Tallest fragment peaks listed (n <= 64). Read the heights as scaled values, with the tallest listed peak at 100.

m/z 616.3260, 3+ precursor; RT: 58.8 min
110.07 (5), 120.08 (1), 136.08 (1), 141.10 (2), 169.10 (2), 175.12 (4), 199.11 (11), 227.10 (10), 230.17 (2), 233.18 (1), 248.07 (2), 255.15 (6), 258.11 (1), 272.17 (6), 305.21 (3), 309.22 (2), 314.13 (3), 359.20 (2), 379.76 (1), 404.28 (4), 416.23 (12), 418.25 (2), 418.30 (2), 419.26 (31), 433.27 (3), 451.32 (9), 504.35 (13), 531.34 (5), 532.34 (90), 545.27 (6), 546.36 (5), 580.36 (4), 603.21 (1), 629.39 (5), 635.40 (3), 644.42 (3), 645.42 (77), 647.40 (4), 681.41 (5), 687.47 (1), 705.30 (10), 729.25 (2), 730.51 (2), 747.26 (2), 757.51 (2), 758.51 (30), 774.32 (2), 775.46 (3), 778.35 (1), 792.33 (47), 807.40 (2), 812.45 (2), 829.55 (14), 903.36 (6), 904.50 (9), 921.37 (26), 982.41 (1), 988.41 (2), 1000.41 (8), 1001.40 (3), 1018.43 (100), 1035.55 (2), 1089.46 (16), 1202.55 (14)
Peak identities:
175.12	y_1 +R
272.17	y_2 +P
359.20	y_3 +S
416.23	y_4 +G
545.27	y_5 +E
705.30	y_6 +C[Carbamidomethyl]
792.33	y_7 +S
921.37	y_8 +E
1018.43	y_9 +P
1089.46	y_10 +A
1202.55	y_11 +L
419.26	b_1 +[TMTpro]-N
532.34	b_2 +I
645.42	b_3 +I
758.51	b_4 +L
829.55	b_5 +A
255.15	y_2-NH3
774.32	y_7-H2O
903.36	y_8-H2O
1000.41	y_9-H2O
1001.40	y_9-NH3
504.35	a_2
730.51	a_4
141.10	int. AP-CO
169.10	int. AP
199.11	int. PE-CO
227.10	int. PE
248.07	int. SC[Carbamidomethyl]
314.13	int. PES
603.21	int. PESC[Carbamidomethyl]E
305.21	whole tag
Candidate: [TMTpro]-NIILAPESC[Carbamidomethyl]EGSPR (prob. 99%)
Error: -1.0 ppm
Explained intensity: 86%
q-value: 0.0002

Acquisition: The sample was prepared from Rattus norvegicus. Recorded for this sample: material: hippocampus; time: aged (70 weeks old at start); tmt mix: ethanol gavage and water gavage rats; fraction: 24. Enzymatic digestion was performed using trypsin. Measurements were performed with Q Exactive HF as the instrument.